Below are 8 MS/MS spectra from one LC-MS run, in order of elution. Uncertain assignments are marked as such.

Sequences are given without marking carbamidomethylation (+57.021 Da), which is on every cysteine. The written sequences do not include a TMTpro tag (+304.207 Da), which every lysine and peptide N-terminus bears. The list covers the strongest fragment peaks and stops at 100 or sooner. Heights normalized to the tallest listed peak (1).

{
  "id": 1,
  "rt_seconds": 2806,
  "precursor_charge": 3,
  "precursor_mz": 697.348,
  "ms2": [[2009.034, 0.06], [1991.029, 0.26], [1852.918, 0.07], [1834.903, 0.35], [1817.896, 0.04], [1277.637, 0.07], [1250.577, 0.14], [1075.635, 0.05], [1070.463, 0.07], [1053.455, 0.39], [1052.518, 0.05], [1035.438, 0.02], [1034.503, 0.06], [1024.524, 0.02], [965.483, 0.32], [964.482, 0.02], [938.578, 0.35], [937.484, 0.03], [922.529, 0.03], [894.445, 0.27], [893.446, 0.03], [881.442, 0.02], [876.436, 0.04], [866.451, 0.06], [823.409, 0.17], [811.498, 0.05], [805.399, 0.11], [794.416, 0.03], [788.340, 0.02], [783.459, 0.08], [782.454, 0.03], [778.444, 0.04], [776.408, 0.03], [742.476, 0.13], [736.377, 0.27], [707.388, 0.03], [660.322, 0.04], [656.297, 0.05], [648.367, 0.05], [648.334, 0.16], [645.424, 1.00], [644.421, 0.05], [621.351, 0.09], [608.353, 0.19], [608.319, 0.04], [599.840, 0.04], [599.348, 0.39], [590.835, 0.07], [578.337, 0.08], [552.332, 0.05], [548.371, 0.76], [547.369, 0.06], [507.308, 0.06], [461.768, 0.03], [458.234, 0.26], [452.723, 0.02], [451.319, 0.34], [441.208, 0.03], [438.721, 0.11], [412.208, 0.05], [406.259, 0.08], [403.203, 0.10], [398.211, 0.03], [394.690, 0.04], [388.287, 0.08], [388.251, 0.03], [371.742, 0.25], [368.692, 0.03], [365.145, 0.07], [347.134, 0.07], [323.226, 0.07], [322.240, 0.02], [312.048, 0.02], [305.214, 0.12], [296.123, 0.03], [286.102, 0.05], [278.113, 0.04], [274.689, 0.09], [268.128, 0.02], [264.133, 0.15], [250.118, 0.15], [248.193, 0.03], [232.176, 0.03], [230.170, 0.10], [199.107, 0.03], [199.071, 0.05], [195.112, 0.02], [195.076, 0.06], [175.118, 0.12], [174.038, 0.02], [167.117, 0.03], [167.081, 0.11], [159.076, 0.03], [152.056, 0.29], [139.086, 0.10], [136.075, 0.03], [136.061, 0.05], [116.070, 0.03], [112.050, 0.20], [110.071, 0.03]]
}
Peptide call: TTNDSAASES(ph)PPPK
Certainty: 0.98
Peak labels: 645.424 [y3]; 548.371 [y2]; 451.319 [y1]; 965.483 [b7]; 736.377 [b4]; 894.445 [b6]; 371.742 [y4++]; 823.409 [b5]; 1250.577 [b10-H3PO4]; 742.476 [y4]; 305.214 [whole tag]; 805.399 [b5-H2O]; 274.689 [y2++]; 621.351 [b3]; 406.259 [b1]; 866.451 [a6]; 1034.503 [b8-H2O]; 507.308 [b2]; 1052.518 [b8]; 811.498 [y5-H3PO4]; 876.436 [b6-H2O]; 937.484 [a7]; 1024.524 [a8]

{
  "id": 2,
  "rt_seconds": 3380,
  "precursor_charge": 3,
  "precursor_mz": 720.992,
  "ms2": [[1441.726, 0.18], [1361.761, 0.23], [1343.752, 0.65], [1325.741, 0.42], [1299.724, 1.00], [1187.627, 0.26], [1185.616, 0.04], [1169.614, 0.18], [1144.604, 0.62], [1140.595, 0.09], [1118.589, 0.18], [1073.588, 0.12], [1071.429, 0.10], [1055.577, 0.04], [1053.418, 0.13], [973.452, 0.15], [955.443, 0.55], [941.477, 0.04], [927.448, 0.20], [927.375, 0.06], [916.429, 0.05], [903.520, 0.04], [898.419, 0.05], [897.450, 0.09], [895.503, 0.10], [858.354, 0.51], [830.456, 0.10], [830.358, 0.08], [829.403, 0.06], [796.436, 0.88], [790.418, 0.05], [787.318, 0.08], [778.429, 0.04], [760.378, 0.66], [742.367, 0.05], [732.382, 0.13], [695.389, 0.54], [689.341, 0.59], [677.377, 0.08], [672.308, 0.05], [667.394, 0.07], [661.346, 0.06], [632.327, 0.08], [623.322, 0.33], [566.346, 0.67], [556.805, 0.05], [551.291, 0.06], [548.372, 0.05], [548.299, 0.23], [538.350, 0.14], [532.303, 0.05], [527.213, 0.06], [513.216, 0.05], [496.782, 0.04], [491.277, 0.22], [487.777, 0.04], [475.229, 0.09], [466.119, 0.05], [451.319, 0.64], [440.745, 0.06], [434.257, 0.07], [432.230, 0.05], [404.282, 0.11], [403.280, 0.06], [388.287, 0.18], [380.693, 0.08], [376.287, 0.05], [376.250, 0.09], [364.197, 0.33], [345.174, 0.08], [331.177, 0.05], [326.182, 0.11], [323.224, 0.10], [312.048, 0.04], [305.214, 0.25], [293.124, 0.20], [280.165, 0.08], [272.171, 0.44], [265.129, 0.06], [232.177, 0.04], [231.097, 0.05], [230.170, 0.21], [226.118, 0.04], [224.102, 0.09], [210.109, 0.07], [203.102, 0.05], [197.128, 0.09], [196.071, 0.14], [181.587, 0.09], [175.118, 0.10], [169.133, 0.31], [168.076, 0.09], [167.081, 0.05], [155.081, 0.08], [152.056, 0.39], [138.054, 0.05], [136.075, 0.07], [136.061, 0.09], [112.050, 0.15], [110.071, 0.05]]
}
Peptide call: ADS(ph)EASS(ph)GPVTEDK
Certainty: 0.80
Lower-ranked matches: ADS(ph)EAS(ph)SGPVTEDK [0.15]
Too few site-determining ions to place the modification firmly.
Peak labels, taking the likeliest candidate: 796.436 [y4]; 566.346 [y2]; 760.378 [b5-H3PO4]; 451.319 [y1]; 689.341 [b4-H3PO4]; 695.389 [y3]; 858.354 [b5]; 305.214 [whole tag]; 491.277 [b2]; 1118.589 [y8-H3PO4]; 1071.429 [b8-H3PO4]; 895.503 [y5]; 376.250 [b1]; 787.318 [b4]; 830.358 [a5]; 677.377 [y3-H2O]; 927.375 [b6-H2O]; 778.429 [y4-H2O]; 496.782 [y6++]; 487.777 [y6-H2O++]

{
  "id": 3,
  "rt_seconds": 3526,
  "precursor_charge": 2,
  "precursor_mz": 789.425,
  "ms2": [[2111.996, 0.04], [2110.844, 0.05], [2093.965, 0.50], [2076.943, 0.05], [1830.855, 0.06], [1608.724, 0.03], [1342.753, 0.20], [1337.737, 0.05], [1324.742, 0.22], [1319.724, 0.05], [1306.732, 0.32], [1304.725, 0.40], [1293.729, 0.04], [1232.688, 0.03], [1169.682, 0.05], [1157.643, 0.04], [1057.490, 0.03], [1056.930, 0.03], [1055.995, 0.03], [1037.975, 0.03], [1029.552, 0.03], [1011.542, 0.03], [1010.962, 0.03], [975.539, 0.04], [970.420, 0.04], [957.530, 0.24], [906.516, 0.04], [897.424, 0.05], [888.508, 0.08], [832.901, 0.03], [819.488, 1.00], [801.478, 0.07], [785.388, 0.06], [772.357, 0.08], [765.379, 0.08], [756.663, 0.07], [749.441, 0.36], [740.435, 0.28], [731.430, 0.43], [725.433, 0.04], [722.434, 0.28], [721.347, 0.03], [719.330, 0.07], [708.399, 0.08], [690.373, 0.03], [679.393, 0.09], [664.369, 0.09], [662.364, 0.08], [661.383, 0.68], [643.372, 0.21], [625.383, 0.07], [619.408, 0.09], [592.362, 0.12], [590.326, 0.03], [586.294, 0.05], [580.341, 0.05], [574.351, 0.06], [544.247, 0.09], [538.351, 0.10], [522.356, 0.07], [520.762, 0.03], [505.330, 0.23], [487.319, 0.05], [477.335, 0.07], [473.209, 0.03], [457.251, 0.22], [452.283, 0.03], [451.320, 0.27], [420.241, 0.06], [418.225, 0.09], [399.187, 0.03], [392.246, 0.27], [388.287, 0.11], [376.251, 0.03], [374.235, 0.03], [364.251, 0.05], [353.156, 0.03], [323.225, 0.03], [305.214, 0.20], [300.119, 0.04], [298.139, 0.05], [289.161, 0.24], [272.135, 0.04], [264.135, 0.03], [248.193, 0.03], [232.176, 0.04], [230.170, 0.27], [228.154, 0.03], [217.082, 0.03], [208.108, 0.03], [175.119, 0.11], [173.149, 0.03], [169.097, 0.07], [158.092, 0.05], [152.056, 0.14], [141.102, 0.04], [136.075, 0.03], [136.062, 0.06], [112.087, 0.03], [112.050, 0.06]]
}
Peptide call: SLSS(ph)PPSSK
Certainty: 0.95
Peak labels: 819.488 [y5]; 661.383 [b4-H3PO4]; 722.434 [y4]; 740.435 [parent-H3PO4++]; 392.246 [b1]; 451.320 [y1]; 505.330 [b2]; 305.214 [whole tag]; 592.362 [b3]; 538.351 [y2]; 888.508 [y6-H3PO4]; 477.335 [a2]; 625.383 [y3]; 801.478 [y5-H2O]; 574.351 [b3-H2O]; 487.319 [b2-H2O]; 364.251 [a1]; 975.539 [y7-H3PO4]; 1029.552 [b8-H3PO4]

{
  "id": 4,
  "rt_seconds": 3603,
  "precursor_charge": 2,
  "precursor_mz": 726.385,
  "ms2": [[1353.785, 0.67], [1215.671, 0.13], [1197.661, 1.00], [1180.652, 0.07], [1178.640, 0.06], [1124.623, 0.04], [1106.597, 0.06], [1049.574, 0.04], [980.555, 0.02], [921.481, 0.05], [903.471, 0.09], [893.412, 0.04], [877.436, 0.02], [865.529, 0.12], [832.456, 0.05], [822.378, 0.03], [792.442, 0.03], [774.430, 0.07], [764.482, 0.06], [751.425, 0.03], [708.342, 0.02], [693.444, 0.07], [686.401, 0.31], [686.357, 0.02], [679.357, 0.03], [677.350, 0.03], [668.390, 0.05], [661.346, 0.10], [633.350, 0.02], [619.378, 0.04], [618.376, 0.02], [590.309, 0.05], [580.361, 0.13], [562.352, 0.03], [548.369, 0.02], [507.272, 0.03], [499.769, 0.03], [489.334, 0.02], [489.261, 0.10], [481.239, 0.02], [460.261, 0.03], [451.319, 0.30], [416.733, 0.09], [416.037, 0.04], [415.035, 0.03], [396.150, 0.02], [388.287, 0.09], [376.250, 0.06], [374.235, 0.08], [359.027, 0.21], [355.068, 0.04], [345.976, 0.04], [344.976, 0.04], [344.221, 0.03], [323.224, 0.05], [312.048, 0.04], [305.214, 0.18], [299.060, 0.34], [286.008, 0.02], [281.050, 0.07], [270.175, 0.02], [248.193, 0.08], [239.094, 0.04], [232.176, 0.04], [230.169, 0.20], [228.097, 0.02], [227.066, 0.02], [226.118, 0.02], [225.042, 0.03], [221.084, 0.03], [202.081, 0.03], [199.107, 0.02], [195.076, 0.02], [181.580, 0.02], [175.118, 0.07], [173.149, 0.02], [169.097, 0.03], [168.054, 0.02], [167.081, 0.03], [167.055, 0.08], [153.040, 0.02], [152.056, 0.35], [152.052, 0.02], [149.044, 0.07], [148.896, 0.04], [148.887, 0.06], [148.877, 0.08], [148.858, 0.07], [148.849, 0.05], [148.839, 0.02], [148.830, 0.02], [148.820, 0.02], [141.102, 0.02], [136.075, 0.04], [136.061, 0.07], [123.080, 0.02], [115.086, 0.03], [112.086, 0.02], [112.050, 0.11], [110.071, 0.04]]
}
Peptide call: S(ph)DTALEK
Certainty: 0.99
Peak labels: 451.319 [y1]; 305.214 [whole tag]; 580.361 [y2]; 865.529 [y5]; 661.346 [b4-H3PO4]; 489.261 [b2-H3PO4]; 903.471 [b6-H3PO4]; 374.235 [y4-NH3++]; 693.444 [y3]; 774.430 [b5-H3PO4]; 764.482 [y4]; 590.309 [b3-H3PO4]; 562.352 [y2-H2O]; 980.555 [y6]

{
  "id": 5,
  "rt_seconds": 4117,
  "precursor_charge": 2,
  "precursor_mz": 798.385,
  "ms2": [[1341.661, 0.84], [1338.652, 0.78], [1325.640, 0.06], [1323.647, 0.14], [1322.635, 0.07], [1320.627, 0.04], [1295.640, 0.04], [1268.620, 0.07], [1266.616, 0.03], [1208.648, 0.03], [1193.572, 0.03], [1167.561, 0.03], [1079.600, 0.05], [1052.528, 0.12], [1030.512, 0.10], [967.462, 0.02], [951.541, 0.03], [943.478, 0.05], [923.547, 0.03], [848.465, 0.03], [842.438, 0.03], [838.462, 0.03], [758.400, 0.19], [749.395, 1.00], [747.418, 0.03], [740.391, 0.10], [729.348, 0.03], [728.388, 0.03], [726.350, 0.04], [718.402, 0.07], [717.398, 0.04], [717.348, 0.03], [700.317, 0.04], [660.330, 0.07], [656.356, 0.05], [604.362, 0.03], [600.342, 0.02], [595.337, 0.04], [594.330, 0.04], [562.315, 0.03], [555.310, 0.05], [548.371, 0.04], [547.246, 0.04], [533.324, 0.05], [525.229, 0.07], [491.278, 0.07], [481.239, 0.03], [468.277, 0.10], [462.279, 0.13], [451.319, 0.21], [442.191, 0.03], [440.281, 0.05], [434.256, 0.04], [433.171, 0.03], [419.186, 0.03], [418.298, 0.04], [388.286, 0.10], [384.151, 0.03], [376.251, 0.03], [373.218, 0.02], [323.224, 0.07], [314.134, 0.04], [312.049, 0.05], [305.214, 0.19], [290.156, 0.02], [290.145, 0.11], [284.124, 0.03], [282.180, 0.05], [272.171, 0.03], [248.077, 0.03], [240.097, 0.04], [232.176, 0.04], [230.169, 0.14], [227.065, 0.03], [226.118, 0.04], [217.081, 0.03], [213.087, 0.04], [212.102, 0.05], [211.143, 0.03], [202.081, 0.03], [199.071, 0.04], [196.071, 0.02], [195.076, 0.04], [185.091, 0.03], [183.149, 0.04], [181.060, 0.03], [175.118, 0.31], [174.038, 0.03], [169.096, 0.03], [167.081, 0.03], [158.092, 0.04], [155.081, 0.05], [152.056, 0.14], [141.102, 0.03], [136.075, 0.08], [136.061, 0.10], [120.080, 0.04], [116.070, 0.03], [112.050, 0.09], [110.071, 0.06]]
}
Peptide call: YSTIS(ph)LQEDR
Certainty: 0.99
Peak labels: 749.395 [parent-H3PO4++]; 175.118 [y1]; 305.214 [whole tag]; 290.145 [y2]; 468.277 [b1]; 1030.512 [y9-H3PO4]; 136.075 [Imm-Y]; 660.330 [y5]; 1079.600 [b7-H3PO4]; 440.281 [a1]; 555.310 [b2]; 656.356 [b3]; 943.478 [y8-H3PO4]; 158.092 [y1-NH3]; 547.246 [y4]; 419.186 [y3]; 842.438 [y7-H3PO4]; 838.462 [b5-H3PO4]; 951.541 [b6-H3PO4]; 729.348 [y6-H3PO4]; 1208.648 [b8-H3PO4]

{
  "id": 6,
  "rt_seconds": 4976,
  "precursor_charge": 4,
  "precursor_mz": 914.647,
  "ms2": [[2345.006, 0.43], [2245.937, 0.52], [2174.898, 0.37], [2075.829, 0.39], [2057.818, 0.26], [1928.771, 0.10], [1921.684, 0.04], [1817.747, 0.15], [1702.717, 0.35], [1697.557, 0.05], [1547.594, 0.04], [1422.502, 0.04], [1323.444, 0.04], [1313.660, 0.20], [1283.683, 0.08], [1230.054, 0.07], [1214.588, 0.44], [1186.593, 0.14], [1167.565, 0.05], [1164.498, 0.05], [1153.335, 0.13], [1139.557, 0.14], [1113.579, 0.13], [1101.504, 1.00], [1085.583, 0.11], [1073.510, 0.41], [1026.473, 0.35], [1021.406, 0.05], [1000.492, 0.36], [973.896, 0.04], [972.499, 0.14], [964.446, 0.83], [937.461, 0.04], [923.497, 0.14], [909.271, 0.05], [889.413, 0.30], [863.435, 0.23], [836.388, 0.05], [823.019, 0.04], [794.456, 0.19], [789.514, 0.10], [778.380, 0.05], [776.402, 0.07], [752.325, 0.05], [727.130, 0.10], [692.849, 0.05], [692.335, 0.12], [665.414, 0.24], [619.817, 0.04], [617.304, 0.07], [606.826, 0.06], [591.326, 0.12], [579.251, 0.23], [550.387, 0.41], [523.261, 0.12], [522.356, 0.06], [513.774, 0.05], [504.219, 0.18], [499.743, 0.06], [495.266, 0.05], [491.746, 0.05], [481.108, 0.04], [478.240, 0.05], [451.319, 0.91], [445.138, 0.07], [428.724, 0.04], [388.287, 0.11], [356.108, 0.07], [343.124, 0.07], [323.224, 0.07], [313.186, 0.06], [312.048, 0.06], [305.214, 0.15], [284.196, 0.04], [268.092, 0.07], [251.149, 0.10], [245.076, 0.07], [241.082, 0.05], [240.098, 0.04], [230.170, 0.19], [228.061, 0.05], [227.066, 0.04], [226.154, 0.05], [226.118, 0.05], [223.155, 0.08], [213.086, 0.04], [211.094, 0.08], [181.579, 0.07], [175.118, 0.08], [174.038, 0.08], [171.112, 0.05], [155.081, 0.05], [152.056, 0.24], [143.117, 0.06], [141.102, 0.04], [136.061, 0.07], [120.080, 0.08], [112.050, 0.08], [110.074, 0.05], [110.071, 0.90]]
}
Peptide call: EAADGY(ph)QRCM(ox)MAQY(ph)NRHDSPEDVK
Certainty: 0.25
Lower-ranked matches: EAADGY(ph)QRCM(ox)MAQYNRHDS(ph)PEDVK [0.15]; EAADGY(ph)QRCMM(ox)AQYNRHDS(ph)PEDVK [0.15]; EAADGYQRCM(ox)MAQY(ph)NRHDS(ph)PEDVK [0.05]
Too few site-determining ions to place the modification firmly.
Peak labels, taking the likeliest candidate: 451.319 [y1]; 110.071 [Imm-H]; 550.387 [y2]; 665.414 [y3]; 794.456 [y4]; 305.214 [whole tag]

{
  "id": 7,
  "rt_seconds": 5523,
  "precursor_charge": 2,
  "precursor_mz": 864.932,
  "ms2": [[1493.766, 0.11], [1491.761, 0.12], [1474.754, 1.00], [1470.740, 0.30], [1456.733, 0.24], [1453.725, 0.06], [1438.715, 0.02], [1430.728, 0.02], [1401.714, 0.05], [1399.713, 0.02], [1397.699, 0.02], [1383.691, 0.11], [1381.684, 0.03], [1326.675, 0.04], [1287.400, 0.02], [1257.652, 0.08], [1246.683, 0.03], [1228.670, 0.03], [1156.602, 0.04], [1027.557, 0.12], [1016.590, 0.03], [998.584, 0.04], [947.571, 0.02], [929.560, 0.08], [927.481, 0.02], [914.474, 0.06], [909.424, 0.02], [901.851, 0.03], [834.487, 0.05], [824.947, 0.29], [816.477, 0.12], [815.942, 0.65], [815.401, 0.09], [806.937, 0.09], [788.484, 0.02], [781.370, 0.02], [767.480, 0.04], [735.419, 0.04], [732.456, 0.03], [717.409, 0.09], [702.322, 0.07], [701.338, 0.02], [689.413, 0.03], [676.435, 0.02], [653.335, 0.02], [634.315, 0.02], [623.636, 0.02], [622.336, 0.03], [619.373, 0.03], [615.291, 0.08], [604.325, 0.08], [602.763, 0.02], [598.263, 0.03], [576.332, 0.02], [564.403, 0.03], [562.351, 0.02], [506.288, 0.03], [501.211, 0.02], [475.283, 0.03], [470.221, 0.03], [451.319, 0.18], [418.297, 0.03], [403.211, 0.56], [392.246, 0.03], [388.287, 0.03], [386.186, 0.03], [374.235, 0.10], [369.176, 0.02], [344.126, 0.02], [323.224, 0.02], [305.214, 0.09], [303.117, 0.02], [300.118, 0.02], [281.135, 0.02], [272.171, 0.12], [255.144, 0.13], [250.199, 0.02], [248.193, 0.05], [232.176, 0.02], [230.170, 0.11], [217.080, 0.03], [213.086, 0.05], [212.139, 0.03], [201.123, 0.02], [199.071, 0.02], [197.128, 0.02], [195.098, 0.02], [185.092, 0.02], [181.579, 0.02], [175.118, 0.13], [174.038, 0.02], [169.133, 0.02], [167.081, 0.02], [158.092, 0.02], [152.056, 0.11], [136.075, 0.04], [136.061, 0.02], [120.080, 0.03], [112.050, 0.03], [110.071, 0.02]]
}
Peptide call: S(ph)TELVLSPDMPR
Certainty: 0.90
Lower-ranked matches: ST(ph)ELVLSPDMPR [0.05]
Too few site-determining ions to place the modification firmly.
Peak labels, taking the likeliest candidate: 815.942 [parent-H3PO4++]; 403.211 [y3]; 255.144 [y2-NH3]; 175.118 [y1]; 272.171 [y2]; 816.477 [b5-H3PO4]; 717.409 [b4-H3PO4]; 305.214 [whole tag]; 615.291 [y5]; 604.325 [b3-H3PO4]; 1257.652 [y11]; 929.560 [b6-H3PO4]; 702.322 [y6]; 1156.602 [y10]; 598.263 [y5-NH3]; 1016.590 [b7-H3PO4]; 386.186 [y3-NH3]; 1228.670 [b9-H3PO4]; 475.283 [b2-H3PO4]; 300.118 [int SPD]; 158.092 [y1-NH3]; 344.126 [int PDM]; 501.211 [y4-NH3]

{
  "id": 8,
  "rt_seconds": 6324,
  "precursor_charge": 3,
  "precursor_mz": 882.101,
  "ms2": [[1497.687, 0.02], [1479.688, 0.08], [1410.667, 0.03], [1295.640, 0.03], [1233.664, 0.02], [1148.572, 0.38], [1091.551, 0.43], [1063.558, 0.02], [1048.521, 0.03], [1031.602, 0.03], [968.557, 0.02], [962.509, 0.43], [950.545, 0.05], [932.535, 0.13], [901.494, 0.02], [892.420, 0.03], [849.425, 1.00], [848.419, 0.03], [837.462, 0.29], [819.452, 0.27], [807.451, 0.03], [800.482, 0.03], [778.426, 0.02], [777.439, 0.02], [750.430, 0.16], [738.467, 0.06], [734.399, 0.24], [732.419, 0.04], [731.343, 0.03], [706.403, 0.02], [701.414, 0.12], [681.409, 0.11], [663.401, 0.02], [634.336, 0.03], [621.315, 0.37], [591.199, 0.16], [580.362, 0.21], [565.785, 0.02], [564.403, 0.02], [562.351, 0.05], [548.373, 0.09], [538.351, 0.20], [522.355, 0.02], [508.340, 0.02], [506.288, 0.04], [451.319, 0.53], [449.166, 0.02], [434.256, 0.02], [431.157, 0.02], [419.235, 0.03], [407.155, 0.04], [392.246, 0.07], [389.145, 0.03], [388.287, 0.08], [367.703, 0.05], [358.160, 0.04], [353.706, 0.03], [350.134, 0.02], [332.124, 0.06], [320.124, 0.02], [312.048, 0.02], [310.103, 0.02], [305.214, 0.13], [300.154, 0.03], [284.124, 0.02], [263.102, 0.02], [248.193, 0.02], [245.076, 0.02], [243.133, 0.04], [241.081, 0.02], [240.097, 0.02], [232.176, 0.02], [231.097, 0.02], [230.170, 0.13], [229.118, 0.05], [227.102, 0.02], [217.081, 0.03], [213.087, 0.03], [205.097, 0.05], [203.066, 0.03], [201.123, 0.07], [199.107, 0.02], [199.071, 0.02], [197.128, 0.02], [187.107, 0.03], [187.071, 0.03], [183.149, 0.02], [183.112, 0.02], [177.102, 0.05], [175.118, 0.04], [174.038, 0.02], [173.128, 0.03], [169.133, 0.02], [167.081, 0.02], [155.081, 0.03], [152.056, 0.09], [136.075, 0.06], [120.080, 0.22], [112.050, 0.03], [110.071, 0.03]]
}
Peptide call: SNDIDLEGFDSVISS(ph)TEK
Certainty: 0.95
Peak labels: 849.425 [b5]; 451.319 [y1]; 962.509 [b6]; 1091.551 [b7]; 1148.572 [b8]; 621.315 [b3]; 837.462 [y5-H3PO4]; 734.399 [b4]; 120.080 [Imm-F]; 580.362 [y2]; 750.430 [y4-H3PO4]; 305.214 [whole tag]; 681.409 [y3]; 1479.688 [b11-H2O]; 201.123 [int IS]; 392.246 [b1]; 332.124 [int FDS-H2O]; 229.118 [int DI]; 562.351 [y2-H2O]; 177.102 [int GF-CO]; 950.545 [y6-H3PO4]; 205.097 [int GF]; 243.133 [int LE]; 358.160 [int DLE]; 407.155 [int GFDS]; 506.288 [b2]; 419.235 [y5-H3PO4++]; 300.154 [int LEG]; 1295.640 [b9]; 1410.667 [b10]; 173.128 [int IS-CO]; 203.066 [int DS]; 187.071 [int EG]; 187.107 [int SV]; 213.087 [int TE-H2O]; 1048.521 [y6]; 350.134 [int FDS]; 565.785 [y7-NH3++]; 320.124 [int GFD]; 263.102 [int FD]; 449.166 [int EGFD]; 1497.687 [b11]; 663.401 [y3-H2O]; 231.097 [int TE]; 183.112 [int IS-H2O]; 1063.558 [a7]; 706.403 [a4]

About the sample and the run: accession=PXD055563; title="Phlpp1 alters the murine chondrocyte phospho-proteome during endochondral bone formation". Organism of origin: Mus musculus. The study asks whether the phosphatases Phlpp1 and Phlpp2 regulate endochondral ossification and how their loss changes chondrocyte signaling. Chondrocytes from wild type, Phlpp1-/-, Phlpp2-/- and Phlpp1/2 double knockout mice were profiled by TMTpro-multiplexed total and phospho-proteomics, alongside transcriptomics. Experimental condition: material: chondrocytes; extract: phosphopeptide enriched (Fe-NTA); fraction: 01. Proteins were subjected to digestion with trypsin. Source instrument: Orbitrap Fusion Lumos.